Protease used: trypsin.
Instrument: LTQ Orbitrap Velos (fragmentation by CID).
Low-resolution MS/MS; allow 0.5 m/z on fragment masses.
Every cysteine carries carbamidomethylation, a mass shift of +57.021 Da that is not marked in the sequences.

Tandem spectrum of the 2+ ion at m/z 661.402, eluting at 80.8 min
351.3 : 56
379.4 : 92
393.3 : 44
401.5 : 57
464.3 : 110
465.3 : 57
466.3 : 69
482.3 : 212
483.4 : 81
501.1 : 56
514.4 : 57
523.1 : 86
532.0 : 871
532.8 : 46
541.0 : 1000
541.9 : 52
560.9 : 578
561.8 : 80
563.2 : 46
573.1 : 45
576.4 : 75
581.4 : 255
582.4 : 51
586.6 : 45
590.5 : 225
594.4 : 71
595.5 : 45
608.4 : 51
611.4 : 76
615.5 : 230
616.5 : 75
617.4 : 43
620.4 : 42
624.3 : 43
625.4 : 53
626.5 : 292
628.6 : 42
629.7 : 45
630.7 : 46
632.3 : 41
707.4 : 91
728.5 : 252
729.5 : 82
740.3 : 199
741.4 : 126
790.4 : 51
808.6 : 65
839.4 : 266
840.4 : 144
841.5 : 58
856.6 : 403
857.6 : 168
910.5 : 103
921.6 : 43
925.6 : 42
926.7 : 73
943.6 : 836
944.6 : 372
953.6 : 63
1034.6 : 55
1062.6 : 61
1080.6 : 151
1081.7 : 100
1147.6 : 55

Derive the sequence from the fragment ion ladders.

For precursor m/z 661.402 and charge 2+: neutral mass 1320.789 Da.

y series, C-terminal end first, starting from the mass of water plus a proton (19.018):
y(n) 401.5: +382.5 = a gap (residues unknown)
y(n) 514.4: +112.9 = L/I
y(n) 615.5: +101.1 = T
y(n) 728.5: +113.0 = L/I
y(n) 856.6: +128.1 = K/Q
y(n) 943.6: +87.0 = S
y(n) 1080.6: +137.0 = H
Subtracting the last y ion from MH+: 241.2 = possibly K/Q + L/I (order not shown)

b ions, from the N-terminus, starting at a proton (1.007):
b(n) 379.4: +378.4 = a gap (residues unknown)
b(n) 466.3: +86.9 = S
b(n) 594.4: +128.1 = K/Q
b(n) 707.4: +113.0 = L/I
b(n) 808.6: +101.2 = T
b(n) 921.6: +113.0 = L/I
b(n) 1034.6: +113.0 = L/I
b(n) 1147.6: +113.0 = L/I
MH+ - H2O - last b ion: 156.2 = R

These singly charged ions give only part of the sequence: [241.2]HS(K/Q)LTLLLR. L stands for leucine or isoleucine, which have the same mass.

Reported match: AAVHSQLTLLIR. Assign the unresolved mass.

241.2 Da is AAV, whose residues add up to 241.143.
The whole peptide comes to 1320.788 Da, against 1320.789 measured.

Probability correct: 0.99
Peak assignments: 401.5 y3; 514.4 y4; 615.5 y5; 728.5 y6; 856.6 y7; 943.6 y8; 1080.6 y9; 541.0 y9(2+); 590.5 y10(2+); 379.4 b4; 466.3 b5; 594.4 b6; 707.4 b7; 808.6 b8; 921.6 b9; 1034.6 b10; 1147.6 b11; 925.6 y8-H2O; 926.7 y8-NH3; 1062.6 y9-H2O; 532.0 y9-H2O(2+); 581.4 y10-H2O(2+); 576.4 b6-H2O; 790.4 b8-H2O; 351.3 a4; 616.5 y5 13C; 729.5 y6 13C; 857.6 y7 13C; 944.6 y8 13C; 1081.7 y9 13C